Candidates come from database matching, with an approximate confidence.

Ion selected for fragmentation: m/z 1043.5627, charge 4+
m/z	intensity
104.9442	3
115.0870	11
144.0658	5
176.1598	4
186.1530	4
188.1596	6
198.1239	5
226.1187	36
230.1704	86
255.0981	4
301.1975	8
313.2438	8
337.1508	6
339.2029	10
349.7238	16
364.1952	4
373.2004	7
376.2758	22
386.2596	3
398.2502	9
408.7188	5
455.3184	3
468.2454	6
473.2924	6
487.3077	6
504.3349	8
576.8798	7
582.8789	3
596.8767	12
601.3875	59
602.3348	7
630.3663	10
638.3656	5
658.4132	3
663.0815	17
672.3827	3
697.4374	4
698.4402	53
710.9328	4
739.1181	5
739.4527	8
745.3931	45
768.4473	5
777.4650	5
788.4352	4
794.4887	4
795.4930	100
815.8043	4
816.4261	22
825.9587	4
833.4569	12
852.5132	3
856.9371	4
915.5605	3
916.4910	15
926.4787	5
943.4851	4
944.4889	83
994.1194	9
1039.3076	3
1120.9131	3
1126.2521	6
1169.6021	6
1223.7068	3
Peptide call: (ac)-TEK(tmt)DAQPQLEEADDDLDSK(tmt)LNYK(tmt)PPPQK(tmt)
Posterior probability: 99%
Mass error: +1.8 ppm
Explained intensity: 86%
Bond coverage: 17 of 27
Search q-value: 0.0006
Residues whose order the peaks leave open: E2-K3, P7-Q8, L9-D13, L16-D17, S18-N21
Explained peaks: 144.0658 b1; 198.1239 internal QP-CO; 226.1187 internal QP; 230.1704 intact tag; 255.0981 b2-H2O; 301.1975 y3++; 339.2029 internal PQL; 349.7238 y4++; 364.1952 b4-H2O++; 373.2004 b4++; 376.2758 y1; 398.2502 y5++; 408.7188 b5++; 455.3184 internal K(tmt)P; 468.2454 internal PQLE; 473.2924 internal K(tmt)D; 487.3077 y2-NH3; 504.3349 y2; 576.8798 y6++; 601.3875 y3; 602.3348 internal EK(tmt)D; 630.3663 b3; 658.4132 y7++; 663.0815 y11+++; 698.4402 y4; 739.1181 y13+++; 739.4527 y13+++ isotope; 745.3931 b4; 777.4650 y14+++; 788.4352 a5; 795.4930 y5; 815.8043 y15+++; 816.4261 b5; 916.4910 a6; 926.4787 b6-H2O; 944.4889 b6; 994.1194 y11++; 1039.3076 precursor-NH3++++; 1126.2521 b23+++; 1169.6021 b8

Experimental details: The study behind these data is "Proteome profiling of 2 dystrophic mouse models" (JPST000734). The sample was obtained from Mus musculus. Sample conditions: strain: C57BL/6 background; material: tibialis anterior muscle; health: mixed: healthy and Duchenne muscular dystrophy models; multiplexed genotypes: wild type, mdx, mdx52 (3 mice each); fraction: IEF fraction 24. Proteolytic enzyme: trypsin. Mass spectrometer: Q Exactive. Fragmentation method: HCD.